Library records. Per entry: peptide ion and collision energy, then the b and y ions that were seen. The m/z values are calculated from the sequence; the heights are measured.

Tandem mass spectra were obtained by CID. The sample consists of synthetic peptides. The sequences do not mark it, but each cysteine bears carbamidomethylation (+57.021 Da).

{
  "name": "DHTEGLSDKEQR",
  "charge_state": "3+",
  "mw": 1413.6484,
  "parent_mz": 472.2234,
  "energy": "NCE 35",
  "peakList": [
  {"mz": 253.093, "relInt": 150, "ann": "b2"},
  {"mz": 280.661, "relInt": 60, "ann": "y4^2"},
  {"mz": 303.178, "relInt": 50, "ann": "y2"},
  {"mz": 338.175, "relInt": 20, "ann": "y5^2"},
  {"mz": 354.141, "relInt": 10, "ann": "b3"},
  {"mz": 381.691, "relInt": 40, "ann": "y6^2"},
  {"mz": 428.178, "relInt": 170, "ann": "b8^2"},
  {"mz": 432.220, "relInt": 80, "ann": "y3"},
  {"mz": 466.743, "relInt": 1000, "ann": "y8^2"},
  {"mz": 483.183, "relInt": 10, "ann": "b4"},
  {"mz": 531.265, "relInt": 80, "ann": "y9^2"},
  {"mz": 540.205, "relInt": 20, "ann": "b5"},
  {"mz": 556.746, "relInt": 30, "ann": "b10^2"},
  {"mz": 560.315, "relInt": 30, "ann": "y4"},
  {"mz": 581.789, "relInt": 540, "ann": "y10^2"},
  {"mz": 653.289, "relInt": 20, "ann": "b6"},
  {"mz": 675.342, "relInt": 20, "ann": "y5"},
  {"mz": 762.374, "relInt": 20, "ann": "y6"},
  {"mz": 855.348, "relInt": 20, "ann": "b8"}
]
}

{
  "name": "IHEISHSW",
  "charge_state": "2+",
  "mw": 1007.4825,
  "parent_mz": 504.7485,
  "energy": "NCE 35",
  "peakList": [
  {"mz": 205.097, "relInt": 110, "ann": "y1"},
  {"mz": 251.150, "relInt": 740, "ann": "b2"},
  {"mz": 258.614, "relInt": 10, "ann": "y4^2"},
  {"mz": 292.129, "relInt": 290, "ann": "y2"},
  {"mz": 315.156, "relInt": 10, "ann": "y5^2"},
  {"mz": 359.188, "relInt": 130, "ann": "b6^2"},
  {"mz": 379.677, "relInt": 10, "ann": "y6^2"},
  {"mz": 380.193, "relInt": 400, "ann": "b3"},
  {"mz": 402.704, "relInt": 540, "ann": "b7^2"},
  {"mz": 429.188, "relInt": 80, "ann": "y3"},
  {"mz": 448.206, "relInt": 1000, "ann": "y7^2"},
  {"mz": 493.277, "relInt": 150, "ann": "b4"},
  {"mz": 516.220, "relInt": 70, "ann": "y4"},
  {"mz": 580.309, "relInt": 40, "ann": "b5"},
  {"mz": 629.304, "relInt": 240, "ann": "y5"},
  {"mz": 717.368, "relInt": 190, "ann": "b6"},
  {"mz": 758.347, "relInt": 1000, "ann": "y6"},
  {"mz": 804.400, "relInt": 100, "ann": "b7"},
  {"mz": 895.406, "relInt": 20, "ann": "y7"}
]
}

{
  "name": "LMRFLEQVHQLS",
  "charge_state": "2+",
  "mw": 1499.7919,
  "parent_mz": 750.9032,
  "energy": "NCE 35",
  "peakList": [
  {"mz": 347.193, "relInt": 10, "ann": "y3"},
  {"mz": 401.233, "relInt": 20, "ann": "b3"},
  {"mz": 484.251, "relInt": 70, "ann": "y4"},
  {"mz": 577.811, "relInt": 210, "ann": "b9^2"},
  {"mz": 583.320, "relInt": 20, "ann": "y5"},
  {"mz": 628.841, "relInt": 10, "ann": "y10^2"},
  {"mz": 641.840, "relInt": 1000, "ann": "b10^2"},
  {"mz": 661.385, "relInt": 40, "ann": "b5"},
  {"mz": 694.361, "relInt": 30, "ann": "y11^2"},
  {"mz": 698.382, "relInt": 650, "ann": "b11^2"},
  {"mz": 711.378, "relInt": 30, "ann": "y6"},
  {"mz": 790.428, "relInt": 100, "ann": "b6"},
  {"mz": 840.421, "relInt": 20, "ann": "y7"},
  {"mz": 918.487, "relInt": 70, "ann": "b7"},
  {"mz": 1017.555, "relInt": 270, "ann": "b8"},
  {"mz": 1100.573, "relInt": 10, "ann": "y9"},
  {"mz": 1154.614, "relInt": 160, "ann": "b9"}
]
}

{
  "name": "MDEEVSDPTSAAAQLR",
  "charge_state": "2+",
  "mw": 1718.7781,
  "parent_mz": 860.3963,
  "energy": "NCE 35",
  "peakList": [
  {"mz": 288.203, "relInt": 38, "ann": "y2"},
  {"mz": 376.117, "relInt": 25, "ann": "b3"},
  {"mz": 416.262, "relInt": 76, "ann": "y3"},
  {"mz": 457.756, "relInt": 13, "ann": "y9^2"},
  {"mz": 487.299, "relInt": 165, "ann": "y4"},
  {"mz": 505.160, "relInt": 101, "ann": "b4"},
  {"mz": 558.336, "relInt": 165, "ann": "y5"},
  {"mz": 604.228, "relInt": 203, "ann": "b5"},
  {"mz": 629.373, "relInt": 89, "ann": "y6"},
  {"mz": 672.841, "relInt": 63, "ann": "y13^2"},
  {"mz": 691.260, "relInt": 76, "ann": "b6"},
  {"mz": 716.405, "relInt": 114, "ann": "y7"},
  {"mz": 737.363, "relInt": 51, "ann": "y14^2"},
  {"mz": 794.876, "relInt": 13, "ann": "y15^2"},
  {"mz": 806.287, "relInt": 481, "ann": "b7"},
  {"mz": 817.453, "relInt": 76, "ann": "y8"},
  {"mz": 914.505, "relInt": 1000, "ann": "y9"},
  {"mz": 1004.388, "relInt": 63, "ann": "b9"},
  {"mz": 1029.532, "relInt": 291, "ann": "y10"},
  {"mz": 1091.420, "relInt": 51, "ann": "b10"},
  {"mz": 1116.564, "relInt": 772, "ann": "y11"},
  {"mz": 1162.457, "relInt": 89, "ann": "b11"},
  {"mz": 1215.633, "relInt": 190, "ann": "y12"},
  {"mz": 1233.494, "relInt": 114, "ann": "b12"},
  {"mz": 1304.531, "relInt": 89, "ann": "b13"},
  {"mz": 1344.675, "relInt": 38, "ann": "y13"},
  {"mz": 1432.590, "relInt": 76, "ann": "b14"},
  {"mz": 1545.674, "relInt": 51, "ann": "b15"}
]
}

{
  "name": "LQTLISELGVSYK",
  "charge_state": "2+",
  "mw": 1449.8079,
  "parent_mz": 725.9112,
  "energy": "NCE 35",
  "peakList": [
  {"mz": 242.150, "relInt": 161, "ann": "b2"},
  {"mz": 310.176, "relInt": 143, "ann": "y2"},
  {"mz": 333.695, "relInt": 143, "ann": "y6^2"},
  {"mz": 343.198, "relInt": 125, "ann": "b3"},
  {"mz": 397.208, "relInt": 500, "ann": "y3"},
  {"mz": 398.216, "relInt": 89, "ann": "y7^2"},
  {"mz": 441.732, "relInt": 250, "ann": "y8^2"},
  {"mz": 456.282, "relInt": 161, "ann": "b4"},
  {"mz": 496.277, "relInt": 214, "ann": "y4"},
  {"mz": 498.274, "relInt": 125, "ann": "y9^2"},
  {"mz": 553.298, "relInt": 411, "ann": "y5"},
  {"mz": 554.816, "relInt": 232, "ann": "y10^2"},
  {"mz": 569.366, "relInt": 286, "ann": "b5"},
  {"mz": 605.340, "relInt": 393, "ann": "y11^2"},
  {"mz": 656.398, "relInt": 286, "ann": "b6"},
  {"mz": 666.382, "relInt": 357, "ann": "y6"},
  {"mz": 669.369, "relInt": 447, "ann": "y12^2"},
  {"mz": 785.440, "relInt": 196, "ann": "b7"},
  {"mz": 795.425, "relInt": 322, "ann": "y7"},
  {"mz": 882.457, "relInt": 1000, "ann": "y8"},
  {"mz": 898.524, "relInt": 179, "ann": "b8"},
  {"mz": 955.546, "relInt": 143, "ann": "b9"},
  {"mz": 995.541, "relInt": 607, "ann": "y9"},
  {"mz": 1054.614, "relInt": 339, "ann": "b10"},
  {"mz": 1108.625, "relInt": 303, "ann": "y10"},
  {"mz": 1141.646, "relInt": 71, "ann": "b11"},
  {"mz": 1209.672, "relInt": 696, "ann": "y11"},
  {"mz": 1304.710, "relInt": 196, "ann": "b12"}
]
}

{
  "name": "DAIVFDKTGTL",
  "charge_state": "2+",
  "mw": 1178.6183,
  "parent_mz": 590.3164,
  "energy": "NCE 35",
  "peakList": [
  {"mz": 187.071, "relInt": 50, "ann": "b2"},
  {"mz": 233.150, "relInt": 20, "ann": "y2"},
  {"mz": 290.171, "relInt": 20, "ann": "y3"},
  {"mz": 300.155, "relInt": 480, "ann": "b3"},
  {"mz": 317.674, "relInt": 120, "ann": "y6^2"},
  {"mz": 391.219, "relInt": 50, "ann": "y4"},
  {"mz": 399.224, "relInt": 410, "ann": "b4"},
  {"mz": 440.742, "relInt": 20, "ann": "y8^2"},
  {"mz": 474.245, "relInt": 40, "ann": "b9^2"},
  {"mz": 497.284, "relInt": 160, "ann": "y9^2"},
  {"mz": 519.314, "relInt": 90, "ann": "y5"},
  {"mz": 524.769, "relInt": 180, "ann": "b10^2"},
  {"mz": 532.803, "relInt": 70, "ann": "y10^2"},
  {"mz": 546.292, "relInt": 170, "ann": "b5"},
  {"mz": 634.341, "relInt": 260, "ann": "y6"},
  {"mz": 661.319, "relInt": 80, "ann": "b6"},
  {"mz": 781.409, "relInt": 1000, "ann": "y7"},
  {"mz": 789.414, "relInt": 60, "ann": "b7"},
  {"mz": 880.477, "relInt": 790, "ann": "y8"},
  {"mz": 890.462, "relInt": 50, "ann": "b8"},
  {"mz": 947.483, "relInt": 40, "ann": "b9"},
  {"mz": 993.562, "relInt": 30, "ann": "y9"},
  {"mz": 1048.531, "relInt": 100, "ann": "b10"}
]
}

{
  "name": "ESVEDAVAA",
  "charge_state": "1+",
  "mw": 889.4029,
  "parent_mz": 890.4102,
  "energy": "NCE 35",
  "peakList": [
  {"mz": 316.150, "relInt": 10, "ann": "b3"},
  {"mz": 445.193, "relInt": 30, "ann": "b4"},
  {"mz": 560.220, "relInt": 60, "ann": "b5"},
  {"mz": 575.267, "relInt": 10, "ann": "y6"},
  {"mz": 631.257, "relInt": 150, "ann": "b6"},
  {"mz": 674.336, "relInt": 30, "ann": "y7"},
  {"mz": 730.325, "relInt": 1000, "ann": "b7"},
  {"mz": 801.362, "relInt": 970, "ann": "b8"}
]
}